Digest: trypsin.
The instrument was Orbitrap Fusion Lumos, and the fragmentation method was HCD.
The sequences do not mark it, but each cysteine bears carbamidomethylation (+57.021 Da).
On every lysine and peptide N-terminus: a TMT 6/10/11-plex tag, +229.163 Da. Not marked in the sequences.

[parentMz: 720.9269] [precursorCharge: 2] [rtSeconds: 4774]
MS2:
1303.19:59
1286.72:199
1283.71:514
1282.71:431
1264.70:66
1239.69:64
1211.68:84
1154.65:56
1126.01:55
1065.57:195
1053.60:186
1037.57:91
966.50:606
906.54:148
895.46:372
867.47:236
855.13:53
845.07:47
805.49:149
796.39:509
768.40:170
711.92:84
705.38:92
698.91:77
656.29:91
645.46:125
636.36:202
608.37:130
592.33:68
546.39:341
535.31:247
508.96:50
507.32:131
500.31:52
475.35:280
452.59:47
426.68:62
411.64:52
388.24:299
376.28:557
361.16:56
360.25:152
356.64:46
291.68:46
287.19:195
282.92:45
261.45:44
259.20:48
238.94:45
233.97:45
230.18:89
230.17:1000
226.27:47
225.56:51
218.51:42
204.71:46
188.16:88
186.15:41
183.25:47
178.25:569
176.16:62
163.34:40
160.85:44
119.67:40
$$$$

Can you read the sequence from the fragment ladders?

A neutral mass of 1439.839 Da follows from the precursor at m/z 720.9269 with charge 2+.

y ladder, starting at 19.018 for water plus a proton, read from the C-terminus:
y1 376.28: +357.26 = K(+229.16)
y2 475.35: +99.07 = V
y3 546.39: +71.04 = A
y4 645.46: +99.07 = V
y5 805.49: +160.03 = C(+57.02)
y6 906.54: +101.05 = T
y7 1053.60: +147.06 = F
y8 1154.65: +101.05 = T
Beyond the last y ion, up to the whole peptide (MH+): 286.20 = G with the terminal +229.16

Reading from the N-terminal end, the b series starts at a proton (1.007):
b1 287.19: +286.18 = G with the terminal +229.16
b2 388.24: +101.05 = T
b3 535.31: +147.07 = F
b4 636.36: +101.05 = T
b5 796.39: +160.03 = C(+57.02)
b6 895.46: +99.07 = V
b7 966.50: +71.04 = A
b8 1065.57: +99.07 = V
Subtracting water and the last b ion from MH+: 357.27 = K(+229.16)

The matched peptide is GTFTCVAVK, calculated mass 1439.821 Da.

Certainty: 99%
What each peak is: 230.17 intact tag, 966.50 b7+, 376.28 y1+, 796.39 b5+, 895.46 b6+, 546.39 y3+, 388.24 b2+, 475.35 y2+, 535.31 b3+, 867.47 a6+, 636.36 b4+, 1065.57 b8+, 287.19 b1+, 1053.60 y7+, 768.40 a5+, 360.25 a2+, 805.49 y5+, 906.54 y6+, 507.32 a3+, 608.37 a4+, 645.46 y4+, 1037.57 a8+, 711.92 precursor-H2O++, 361.16 TCV internal, 1154.65 y8+, 259.20 a1+